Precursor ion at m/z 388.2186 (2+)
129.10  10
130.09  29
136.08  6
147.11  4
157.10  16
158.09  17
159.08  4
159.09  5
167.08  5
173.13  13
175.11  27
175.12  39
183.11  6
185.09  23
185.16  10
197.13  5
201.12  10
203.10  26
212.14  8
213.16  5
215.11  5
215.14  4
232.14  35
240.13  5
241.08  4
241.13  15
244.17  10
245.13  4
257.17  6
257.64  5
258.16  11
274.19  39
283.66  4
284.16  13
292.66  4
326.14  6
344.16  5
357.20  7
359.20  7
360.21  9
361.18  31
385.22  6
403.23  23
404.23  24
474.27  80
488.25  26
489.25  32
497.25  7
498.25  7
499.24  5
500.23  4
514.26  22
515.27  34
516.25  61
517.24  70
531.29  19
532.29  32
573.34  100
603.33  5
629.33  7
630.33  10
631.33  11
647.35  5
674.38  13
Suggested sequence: TTVIEGR
Certainty: almost certain, 99%
Chemical formula: C32H58N10O12
Calculated monoisotopic mass: 774.4236 Da
Intensity explained: 38%
Residues whose order the peaks leave open: none
Peaks accounted for: 158.09 [y1-NH3+] | 175.11 [a2+] | 175.12 [y1+] | 185.09 [b2-H2O+] | 203.10 [b2+] | 215.11 [y2-NH3+] | 232.14 [y2+] | 284.16 [b3-H2O+] | 344.16 [y3-NH3+] | 361.18 [y3+] | 474.27 [y4+] | 573.34 [y5+] | 674.38 [y6+]

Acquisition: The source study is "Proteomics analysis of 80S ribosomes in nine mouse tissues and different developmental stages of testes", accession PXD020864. Taxonomy: Mus musculus. Recorded for this sample: material: kidney; time: adult; extract: 80S ribosome (monosome) proteins. Protease: trypsin. The fragmentation method was HCD, and the measurements were made on Orbitrap Fusion Lumos.